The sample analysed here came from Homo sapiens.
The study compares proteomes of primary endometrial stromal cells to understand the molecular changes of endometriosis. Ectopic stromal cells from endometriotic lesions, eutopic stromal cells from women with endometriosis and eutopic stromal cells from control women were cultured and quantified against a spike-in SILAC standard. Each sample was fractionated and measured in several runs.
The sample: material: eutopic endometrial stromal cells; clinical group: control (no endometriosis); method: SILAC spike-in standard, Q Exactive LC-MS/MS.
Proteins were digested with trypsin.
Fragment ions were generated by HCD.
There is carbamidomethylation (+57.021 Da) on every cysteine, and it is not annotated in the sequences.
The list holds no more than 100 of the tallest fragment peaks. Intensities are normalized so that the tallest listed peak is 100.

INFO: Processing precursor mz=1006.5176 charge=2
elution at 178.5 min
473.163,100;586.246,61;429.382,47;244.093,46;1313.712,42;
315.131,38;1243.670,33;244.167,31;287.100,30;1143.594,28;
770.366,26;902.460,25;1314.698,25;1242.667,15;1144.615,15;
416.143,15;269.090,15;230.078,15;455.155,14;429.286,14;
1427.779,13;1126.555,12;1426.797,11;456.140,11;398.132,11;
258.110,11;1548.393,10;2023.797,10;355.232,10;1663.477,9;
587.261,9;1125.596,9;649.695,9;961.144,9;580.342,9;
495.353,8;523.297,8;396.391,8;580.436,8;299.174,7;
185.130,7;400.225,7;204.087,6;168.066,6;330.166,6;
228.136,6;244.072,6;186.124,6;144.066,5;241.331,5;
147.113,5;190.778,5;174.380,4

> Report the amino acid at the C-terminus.
Lysine, i.e. K.

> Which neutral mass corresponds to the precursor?
The calculation (m/z − 1.00728) × 2 returns 2011.021 Da.

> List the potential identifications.
[Carbamyl]-DAGEGLLAVQITDQEGKPK
Confidence: 99%

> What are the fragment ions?
147.113 y1, 244.167 y2, 429.286 y4, 902.460 y8, 1143.594 y10, 1242.667 y11, 1313.712 y12, 1426.797 y13, 230.078 b2, 287.100 b3, 416.143 b4, 473.163 b5, 586.246 b6, 770.366 b8, 355.232 y3-NH3, 1125.596 y10-H2O, 269.090 b3-H2O, 398.132 b4-H2O, 455.155 b5-H2O, 185.130 int LA, 186.124 int GK, 228.136 int VQ, 244.093 int DQ, 258.110 int QE, 299.174 int AVQ, 315.131 int QEG, 330.166 int ITD

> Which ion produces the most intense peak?
At m/z 473.163 the ion is b5, which denotes the first 5 residues (DAGEG), charge 1+.

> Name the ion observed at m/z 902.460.
At m/z 902.460: y8, corresponding to the last 8 residues (TDQEGKPK), charge 1+.

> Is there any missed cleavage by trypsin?
It has none.

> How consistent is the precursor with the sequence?
From the calculated m/z, 1006.5184, an error of -0.8 ppm follows.